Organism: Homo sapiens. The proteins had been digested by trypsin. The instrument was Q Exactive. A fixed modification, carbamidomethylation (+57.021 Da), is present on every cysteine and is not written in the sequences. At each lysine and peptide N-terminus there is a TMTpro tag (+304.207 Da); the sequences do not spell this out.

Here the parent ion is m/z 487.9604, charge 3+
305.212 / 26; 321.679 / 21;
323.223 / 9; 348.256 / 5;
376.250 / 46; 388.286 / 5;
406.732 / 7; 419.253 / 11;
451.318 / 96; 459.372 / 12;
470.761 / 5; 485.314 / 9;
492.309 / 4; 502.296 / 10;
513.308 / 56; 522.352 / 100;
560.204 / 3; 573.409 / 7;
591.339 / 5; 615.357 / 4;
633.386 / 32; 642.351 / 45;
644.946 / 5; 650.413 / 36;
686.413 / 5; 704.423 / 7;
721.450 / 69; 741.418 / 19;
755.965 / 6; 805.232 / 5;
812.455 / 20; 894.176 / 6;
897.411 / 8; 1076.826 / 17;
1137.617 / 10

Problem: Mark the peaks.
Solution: 451.318 -> y1, 522.352 -> y2, 650.413 -> y3, 721.450 -> y4, 376.250 -> b1, 513.308 -> b2, 642.351 -> b3, 321.679 -> b3²⁺, 741.418 -> b4, 812.455 -> b5, 406.732 -> b5²⁺, 470.761 -> b6²⁺, 633.386 -> y3-NH3, 704.423 -> y4-NH3, 348.256 -> a1, 485.314 -> a2, 305.212 -> intact tag

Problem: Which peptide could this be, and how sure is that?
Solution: AHEVAQAK
Confidence: very high, 99%

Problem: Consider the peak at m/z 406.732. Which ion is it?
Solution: Identity of m/z 406.732: b5²⁺ - the first 5 residues (AHEVA), charge 2+.

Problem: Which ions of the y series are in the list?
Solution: y1, y2, y3 and y4.